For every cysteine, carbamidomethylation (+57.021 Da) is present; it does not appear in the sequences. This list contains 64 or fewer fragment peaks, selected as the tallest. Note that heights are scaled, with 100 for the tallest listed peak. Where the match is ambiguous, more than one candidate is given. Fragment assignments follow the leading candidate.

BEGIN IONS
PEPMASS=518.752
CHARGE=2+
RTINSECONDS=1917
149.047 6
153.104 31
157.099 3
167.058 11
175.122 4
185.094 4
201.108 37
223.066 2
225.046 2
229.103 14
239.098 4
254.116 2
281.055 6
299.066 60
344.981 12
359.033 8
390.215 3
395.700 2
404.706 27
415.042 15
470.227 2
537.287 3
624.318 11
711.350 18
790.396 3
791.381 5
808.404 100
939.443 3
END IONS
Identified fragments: {"157.099": "internal PS-28", "175.122": "y1", "185.094": "internal PS", "201.108": "a2", "229.103": "b2", "390.215": "y3", "395.700": "y7-18^2", "404.706": "y7^2", "470.227": "y8^2", "537.287": "y4", "624.318": "y5", "711.350": "y6", "790.396": "y7-18", "791.381": "y7-17", "808.404": "y7", "939.443": "y8"}
Likeliest peptide: PMPSSFSQR
ID confidence: 0.99
Close rivals: none found
Modified residues: none; Formula: C44H69N13O14S; Matched intensity: 60%; Bond coverage: 7 of 8; Protein: Testis-specific protein 10-interacting protein (TSGA10IP, Q3SY00); Location: 136-144; Species: Homo sapiens; Order not shown by the fragments: S7-Q8

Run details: The sample was sourced from Homo sapiens. Note that fragmentation was by HCD.